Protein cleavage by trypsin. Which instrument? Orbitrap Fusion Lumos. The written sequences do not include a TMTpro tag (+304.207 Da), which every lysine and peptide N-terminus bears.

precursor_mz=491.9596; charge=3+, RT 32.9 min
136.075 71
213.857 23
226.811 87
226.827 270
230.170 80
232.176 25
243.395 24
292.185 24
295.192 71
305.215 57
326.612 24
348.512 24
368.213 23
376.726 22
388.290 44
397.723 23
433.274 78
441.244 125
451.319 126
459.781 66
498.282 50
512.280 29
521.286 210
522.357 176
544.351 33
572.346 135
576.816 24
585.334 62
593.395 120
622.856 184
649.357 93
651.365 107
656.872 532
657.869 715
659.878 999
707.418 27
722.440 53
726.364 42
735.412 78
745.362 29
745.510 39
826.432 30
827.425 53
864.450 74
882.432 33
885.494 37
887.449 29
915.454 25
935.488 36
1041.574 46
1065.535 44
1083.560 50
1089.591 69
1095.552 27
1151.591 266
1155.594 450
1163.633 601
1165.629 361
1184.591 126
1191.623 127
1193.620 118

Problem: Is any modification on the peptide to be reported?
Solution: No.

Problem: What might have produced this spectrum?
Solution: QRYEAAK
Assignment confidence: firm, 99%

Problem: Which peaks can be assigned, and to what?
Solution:
451.319 y1 +K
522.357 y2 +A
593.395 y3 +A
722.440 y4 +E
885.494 y5 +Y
433.274 b1 +Q
295.192 b2^2 +R
376.726 b3^2 +Y
441.244 b4^2 +E
512.280 b6^2 +AA
572.346 b2-NH3
735.412 b3-NH3
368.213 b3-NH3^2
864.450 b4-NH3
935.488 b5-NH3
136.075 imm. Y
305.215 intact tag